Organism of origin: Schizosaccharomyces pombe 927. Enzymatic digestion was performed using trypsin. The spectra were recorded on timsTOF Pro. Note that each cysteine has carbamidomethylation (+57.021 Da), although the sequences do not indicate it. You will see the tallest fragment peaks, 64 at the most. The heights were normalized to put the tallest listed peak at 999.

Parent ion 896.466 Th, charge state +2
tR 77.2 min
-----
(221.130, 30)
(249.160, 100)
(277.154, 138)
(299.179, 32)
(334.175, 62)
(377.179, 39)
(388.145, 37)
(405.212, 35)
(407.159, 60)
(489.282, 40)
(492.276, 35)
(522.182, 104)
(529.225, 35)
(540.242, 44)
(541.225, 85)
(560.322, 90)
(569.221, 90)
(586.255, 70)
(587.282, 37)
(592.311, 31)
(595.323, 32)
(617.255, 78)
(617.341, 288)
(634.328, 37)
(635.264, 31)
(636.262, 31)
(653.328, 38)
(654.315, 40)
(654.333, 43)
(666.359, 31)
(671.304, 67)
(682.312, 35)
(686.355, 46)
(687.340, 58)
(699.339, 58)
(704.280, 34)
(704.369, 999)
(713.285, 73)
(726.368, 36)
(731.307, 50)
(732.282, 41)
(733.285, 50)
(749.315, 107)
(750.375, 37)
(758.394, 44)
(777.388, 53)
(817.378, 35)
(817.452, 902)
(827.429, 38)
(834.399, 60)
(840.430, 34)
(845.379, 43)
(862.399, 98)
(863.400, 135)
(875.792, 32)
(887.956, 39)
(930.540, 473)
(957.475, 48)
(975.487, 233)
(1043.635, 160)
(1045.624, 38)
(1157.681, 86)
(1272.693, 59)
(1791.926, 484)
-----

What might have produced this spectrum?
IYGADDNLIISGANLSR 99%

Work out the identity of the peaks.
249.160 (a2); 277.154 (b2); 334.175 (b3); 405.212 (b4); 407.159 (internal-YGAD); 489.282 (y4); 560.322 (y5); 617.255 (b6-H2O); 617.341 (y6); 635.264 (b6); 686.355 (y7-H2O); 687.340 (y7-NH3); 704.369 (y7); 731.307 (b7-H2O); 732.282 (b7-NH3); 749.315 (b7); 758.394 (y15^2); 817.452 (y8); 834.399 (a8); 845.379 (b8-NH3); 862.399 (b8); 887.956 (p-NH3^2); 930.540 (y9); 957.475 (b9-H2O); 975.487 (b9); 1043.635 (y10); 1157.681 (y11); 1272.693 (y12); 1791.926 (p)

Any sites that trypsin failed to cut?
Count: 0.

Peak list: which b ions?
b2, b3, b4, b6, b7, b8 and b9.